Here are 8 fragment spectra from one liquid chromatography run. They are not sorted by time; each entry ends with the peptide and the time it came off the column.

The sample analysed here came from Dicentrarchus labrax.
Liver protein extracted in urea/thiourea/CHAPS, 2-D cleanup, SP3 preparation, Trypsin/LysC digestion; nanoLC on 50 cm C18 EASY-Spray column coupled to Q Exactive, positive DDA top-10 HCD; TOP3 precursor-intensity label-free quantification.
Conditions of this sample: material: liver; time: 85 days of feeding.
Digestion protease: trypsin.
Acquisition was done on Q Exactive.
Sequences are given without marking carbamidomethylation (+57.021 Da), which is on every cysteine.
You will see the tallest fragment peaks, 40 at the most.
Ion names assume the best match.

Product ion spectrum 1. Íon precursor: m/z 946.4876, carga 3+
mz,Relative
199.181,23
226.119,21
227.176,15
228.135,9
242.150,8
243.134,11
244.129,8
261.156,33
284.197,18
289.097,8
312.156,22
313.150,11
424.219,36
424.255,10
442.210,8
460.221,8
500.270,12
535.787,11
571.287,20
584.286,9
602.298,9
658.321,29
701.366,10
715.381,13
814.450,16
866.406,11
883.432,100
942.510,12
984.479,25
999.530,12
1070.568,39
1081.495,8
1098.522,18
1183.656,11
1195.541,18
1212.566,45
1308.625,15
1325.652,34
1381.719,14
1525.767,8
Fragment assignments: 261.156 -> y2 +NK | 424.219 -> y3 +Y | 571.287 -> y4 +F | 658.321 -> y5 +S | 883.432 -> y7 +PQ | 984.479 -> y8 +T | 1098.522 -> y9 +N | 1212.566 -> y10 +N | 1325.652 -> y11 +L | 1525.767 -> y13 +SI | 227.176 -> b2 +IL | 284.197 -> b3 +G | 602.298 -> b6 +ACS | 715.381 -> b7 +I | 814.450 -> b8 +V | 942.510 -> b9 +Q | 999.530 -> b10 +G | 1070.568 -> b11 +A | 1183.656 -> b12 +L | 244.129 -> y2-17 | 866.406 -> y7-17 | 1081.495 -> y9-17 | 1195.541 -> y10-17 | 1308.625 -> y11-17 | 584.286 -> b6-18 | 1381.719 -> b14-18 | 199.181 -> a2 | 226.119 -> int(PQ) | 228.135 -> int(VQ) | 242.150 -> int(LGA) | 243.134 -> int(LE) | 289.097 -> int(GAC) | 313.150 -> int(NTP) | 460.221 -> int(CSIV)
First choice: ILGACSIVQGALESILNNTPQSFYNK - high, 99%
Elution time: 149.2 minutes

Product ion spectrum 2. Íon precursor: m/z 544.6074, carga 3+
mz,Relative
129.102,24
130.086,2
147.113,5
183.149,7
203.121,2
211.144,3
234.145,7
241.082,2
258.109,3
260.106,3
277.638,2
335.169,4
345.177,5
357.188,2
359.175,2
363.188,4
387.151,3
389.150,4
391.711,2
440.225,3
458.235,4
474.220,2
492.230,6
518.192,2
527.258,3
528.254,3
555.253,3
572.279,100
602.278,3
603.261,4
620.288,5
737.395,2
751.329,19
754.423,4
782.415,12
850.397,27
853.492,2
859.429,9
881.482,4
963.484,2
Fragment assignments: 147.113 -> y1 +K | 234.145 -> y2 +S | 363.188 -> y3 +E | 492.230 -> y4 +E | 620.288 -> y5 +Q | 751.329 -> y6 +M | 850.397 -> y7 +V | 963.484 -> y8 +L | 357.188 -> b3 +REA | 458.235 -> b4 +T | 572.279 -> b5 +N | 335.169 -> b6^2 +P | 782.415 -> b7 +L | 391.711 -> b7^2 | 881.482 -> b8 +V | 129.102 -> y1-18 | 130.086 -> y1-17 | 345.177 -> y3-18 | 474.220 -> y4-18 | 602.278 -> y5-18 | 603.261 -> y5-17 | 440.225 -> b4-18 | 555.253 -> b5-17 | 277.638 -> b5-18^2 | 754.423 -> a7 | 853.492 -> a8 | 183.149 -> int(PL-28) | 211.144 -> int(PL) | 258.109 -> int(QE) | 260.106 -> int(MQ) | 359.175 -> int(VMQ) | 387.151 -> int(QEE) | 389.150 -> int(MQE) | 518.192 -> int(MQEE)
First choice: REATNPLVMQEESK - high, 99%
Elution time: 33.1 minutes

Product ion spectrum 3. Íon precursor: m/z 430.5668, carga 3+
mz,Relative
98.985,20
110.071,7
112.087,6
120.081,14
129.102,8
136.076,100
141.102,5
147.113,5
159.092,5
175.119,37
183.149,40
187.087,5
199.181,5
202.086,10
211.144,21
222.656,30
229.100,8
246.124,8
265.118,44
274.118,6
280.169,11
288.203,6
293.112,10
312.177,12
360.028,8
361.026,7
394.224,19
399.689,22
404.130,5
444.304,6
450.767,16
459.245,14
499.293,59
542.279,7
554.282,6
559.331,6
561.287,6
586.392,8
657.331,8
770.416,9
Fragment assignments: 175.119 -> y1 +R | 444.304 -> y3 +LR | 222.656 -> y3^2 | 559.331 -> y4 +D | 280.169 -> y4^2 | 394.224 -> y6^2 +ID | 450.767 -> y7^2 +I | 499.293 -> y8^2 +P | 293.112 -> b2 +YE | 657.331 -> y5-17 | 770.416 -> y6-17 | 265.118 -> a2 | 183.149 -> int(PI-28) | 211.144 -> int(PI) | 554.282 -> int(PIIDD) | 112.087 -> R-17 immonium | 136.076 -> Y immonium
First choice: YEPIIDDLRR - high, 99%
Elution time: 67.6 minutes

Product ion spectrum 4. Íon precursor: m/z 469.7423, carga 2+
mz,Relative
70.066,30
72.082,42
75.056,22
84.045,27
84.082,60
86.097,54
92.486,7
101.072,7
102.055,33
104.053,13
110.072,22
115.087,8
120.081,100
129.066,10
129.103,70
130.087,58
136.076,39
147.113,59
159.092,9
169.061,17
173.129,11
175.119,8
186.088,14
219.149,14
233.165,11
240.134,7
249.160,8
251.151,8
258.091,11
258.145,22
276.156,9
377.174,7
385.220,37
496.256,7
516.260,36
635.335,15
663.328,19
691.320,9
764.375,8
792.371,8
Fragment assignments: 147.113 -> y1 +K | 276.156 -> y2 +E | 385.220 -> b3 +RLD | 516.260 -> b4 +M | 663.328 -> b5 +F | 792.371 -> b6 +E | 129.103 -> y1-18 | 130.087 -> y1-17 | 258.145 -> y2-18 | 635.335 -> a5 | 764.375 -> a6 | 84.045 -> E-18 immonium | 84.082 -> K-17 immonium | 86.097 -> L/I immonium | 102.055 -> E immonium | 104.053 -> M immonium | 120.081 -> F immonium
First choice: RLDMFEK - high, 98%
Elution time: 36.5 minutes

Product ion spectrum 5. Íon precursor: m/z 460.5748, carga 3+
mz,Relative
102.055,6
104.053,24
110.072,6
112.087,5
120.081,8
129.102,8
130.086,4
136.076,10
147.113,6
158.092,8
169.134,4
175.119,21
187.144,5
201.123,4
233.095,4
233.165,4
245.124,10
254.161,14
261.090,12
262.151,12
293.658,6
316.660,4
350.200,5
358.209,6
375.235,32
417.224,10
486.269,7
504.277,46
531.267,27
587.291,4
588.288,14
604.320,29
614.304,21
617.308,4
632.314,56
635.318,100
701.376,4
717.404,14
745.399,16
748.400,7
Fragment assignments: 175.119 -> y1 +R | 262.151 -> y2 +S | 375.235 -> y3 +L | 504.277 -> y4 +E | 635.318 -> y5 +M | 748.400 -> y6 +L | 254.161 -> b2 +RP | 417.224 -> b3 +Y | 531.267 -> b4 +N | 632.314 -> b5 +T | 316.660 -> b5^2 | 745.399 -> b6 +L | 158.092 -> y1-17 | 245.124 -> y2-17 | 358.209 -> y3-17 | 486.269 -> y4-18 | 617.308 -> y5-18 | 614.304 -> b5-18 | 604.320 -> a5 | 717.404 -> a6 | 201.123 -> int(LS) | 233.095 -> int(ME-28) | 261.090 -> int(ME) | 102.055 -> E immonium | 104.053 -> M immonium | 112.087 -> R-17 immonium | 136.076 -> Y immonium
First choice: RPYNTLMELSR - high, 99%
Elution time: 54.6 minutes

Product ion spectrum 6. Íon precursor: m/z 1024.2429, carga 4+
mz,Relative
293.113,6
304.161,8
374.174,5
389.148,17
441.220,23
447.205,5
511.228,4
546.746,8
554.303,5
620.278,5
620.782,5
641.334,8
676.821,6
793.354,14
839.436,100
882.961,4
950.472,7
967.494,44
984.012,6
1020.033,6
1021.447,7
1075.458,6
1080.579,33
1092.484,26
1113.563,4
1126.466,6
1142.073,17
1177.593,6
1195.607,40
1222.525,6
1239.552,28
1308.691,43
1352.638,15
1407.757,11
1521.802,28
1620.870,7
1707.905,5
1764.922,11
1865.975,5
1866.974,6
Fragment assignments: 304.161 -> y2 +ER | 441.220 -> y3 +H | 554.303 -> y4 +I | 641.334 -> y5 +S | 839.436 -> y7 +PT | 967.494 -> y8 +Q | 1080.579 -> y9 +I | 1195.607 -> y10 +D | 1308.691 -> y11 +L | 1407.757 -> y12 +V | 1521.802 -> y13 +N | 1620.870 -> y14 +V | 1707.905 -> y15 +S | 1764.922 -> y16 +G | 882.961 -> y16^2 | 1865.975 -> y17 +T | 984.012 -> y18^2 +T | 1113.563 -> y21^2 +GMA | 1142.073 -> y22^2 +G | 1177.593 -> y23^2 +A | 793.354 -> b6 | 1021.447 -> b8 +PM | 1092.484 -> b9 +A | 1239.552 -> b10 +F | 1352.638 -> b11 +I | 950.472 -> y8-17 | 1075.458 -> b9-17 | 1222.525 -> b10-17 | 293.113 -> int(YE) | 374.174 -> int(IME) | 389.148 -> int(MEQ) | 447.205 -> int(PMAF) | 1866.974 -> y17+i
First choice: LLYECNPMAFIMEQAGGMATTGSVNVLDIQPTSIHER - high, 99%
Elution time: 146.2 minutes

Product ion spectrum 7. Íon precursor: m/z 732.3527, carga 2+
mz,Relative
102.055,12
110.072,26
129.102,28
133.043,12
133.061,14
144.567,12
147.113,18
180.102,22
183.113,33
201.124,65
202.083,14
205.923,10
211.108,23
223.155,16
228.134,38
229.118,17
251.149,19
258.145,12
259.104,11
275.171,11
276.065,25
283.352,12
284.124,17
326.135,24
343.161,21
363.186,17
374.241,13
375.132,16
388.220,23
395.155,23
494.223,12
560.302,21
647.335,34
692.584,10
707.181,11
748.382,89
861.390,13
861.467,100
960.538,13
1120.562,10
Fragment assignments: 147.113 -> y1 +K | 275.171 -> y2 +Q | 374.241 -> y3 +V | 560.302 -> y5 +GE | 647.335 -> y6 +S | 748.382 -> y7 +T | 861.467 -> y8 +I | 960.538 -> y9 +V | 1120.562 -> y10 +C | 229.118 -> b2 +EV | 129.102 -> y1-18 | 258.145 -> y2-17 | 211.108 -> b2-18 | 326.135 -> b3-18 | 102.055 -> a1 | 201.124 -> a2 | 228.134 -> int(VQ) | 276.065 -> int(DC) | 375.132 -> int(VDC) | 133.043 -> C(cam) immonium
First choice: EVDCVITSGEVQK - high, 99%
Elution time: 46.4 minutes

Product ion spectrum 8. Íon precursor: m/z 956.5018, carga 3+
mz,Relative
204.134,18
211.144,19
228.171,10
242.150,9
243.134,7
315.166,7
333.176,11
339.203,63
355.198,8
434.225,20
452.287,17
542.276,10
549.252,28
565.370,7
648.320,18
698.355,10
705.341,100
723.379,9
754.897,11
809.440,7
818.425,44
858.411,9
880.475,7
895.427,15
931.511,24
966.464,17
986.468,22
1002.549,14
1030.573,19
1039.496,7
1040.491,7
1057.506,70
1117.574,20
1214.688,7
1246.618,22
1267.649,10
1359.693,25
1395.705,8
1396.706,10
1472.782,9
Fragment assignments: 204.134 -> y2 +GK | 333.176 -> y3 +E | 434.225 -> y4 +T | 549.252 -> y5 +D | 648.320 -> y6 +V | 705.341 -> y7 +G | 818.425 -> y8 +L | 931.511 -> y9 +L | 1002.549 -> y10 +A | 1117.574 -> y11 +D | 1246.618 -> y12 +E | 1359.693 -> y13 +L | 1472.782 -> y14 +I | 542.276 -> b5 | 858.411 -> b8 +STQ | 986.468 -> b9 +Q | 1057.506 -> b10 +A | 1267.649 -> b12 +PL | 1395.705 -> b13 +Q | 698.355 -> b13^2 | 754.897 -> b14^2 +I | 315.166 -> y3-18 | 1039.496 -> b10-18 | 211.144 -> int(PL) | 242.150 -> int(LQ) | 243.134 -> int(LE) | 339.203 -> int(PLQ) | 452.287 -> int(PLQI) | 565.370 -> int(PLQIL) | 1040.491 -> b10-18+i | 1396.706 -> b13+i
First choice: GTFVHSTQQAPLQILEDALLGVDTEGK - high, 99%
Elution time: 145.9 minutes